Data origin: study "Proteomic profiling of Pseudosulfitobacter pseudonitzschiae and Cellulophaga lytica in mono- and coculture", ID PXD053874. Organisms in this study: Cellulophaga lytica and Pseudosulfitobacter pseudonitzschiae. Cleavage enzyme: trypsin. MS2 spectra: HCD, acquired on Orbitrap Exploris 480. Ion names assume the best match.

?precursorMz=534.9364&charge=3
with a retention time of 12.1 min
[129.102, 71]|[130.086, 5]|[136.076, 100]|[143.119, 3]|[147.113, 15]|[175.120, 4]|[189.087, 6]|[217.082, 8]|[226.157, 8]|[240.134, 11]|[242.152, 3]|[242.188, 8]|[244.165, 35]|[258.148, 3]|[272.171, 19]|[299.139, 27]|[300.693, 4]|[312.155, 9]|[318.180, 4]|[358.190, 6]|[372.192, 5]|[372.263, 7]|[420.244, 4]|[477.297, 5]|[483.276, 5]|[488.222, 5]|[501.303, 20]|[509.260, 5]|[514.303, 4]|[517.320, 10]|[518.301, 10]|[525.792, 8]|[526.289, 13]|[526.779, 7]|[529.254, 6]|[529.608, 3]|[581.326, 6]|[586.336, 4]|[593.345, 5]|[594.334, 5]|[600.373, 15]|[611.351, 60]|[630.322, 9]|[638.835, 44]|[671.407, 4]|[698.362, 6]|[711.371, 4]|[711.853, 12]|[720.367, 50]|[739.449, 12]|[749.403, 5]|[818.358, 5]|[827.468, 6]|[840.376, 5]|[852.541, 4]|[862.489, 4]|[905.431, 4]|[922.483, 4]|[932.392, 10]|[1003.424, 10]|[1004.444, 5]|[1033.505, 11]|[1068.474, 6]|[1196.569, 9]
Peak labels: 129.102 [y1-H2O] | 130.086 [y1-NH3] | 136.076 [Y immonium] | 147.113 [y1] | 226.157 [y2-H2O] | 242.152 [y4-H2O^2] | 244.165 [y2] | 299.139 [a2] | 300.693 [y5^2] | 372.263 [y3] | 501.303 [y4] | 529.254 [precursor-NH3^3] | 581.326 [y10^2] | 600.373 [y5] | 630.322 [y11-NH3^2] | 638.835 [y11^2] | 671.407 [y6] | 711.371 [y12-H2O^2] | 711.853 [y12-NH3^2] | 720.367 [y12^2] | 818.358 [b6] | 932.392 [b7] | 1003.424 [b8]
Interpretation: YYDRYGNAVEKPK
Assignment confidence: 0.99
Mods: none
Chemical formula: C73H107N19O22
Cleavages seen: 10 of 12
From protein: Processing peptidase (Celly_1022, F0RE89)
Location: 465-477
Stretches of unproven order: R4-G6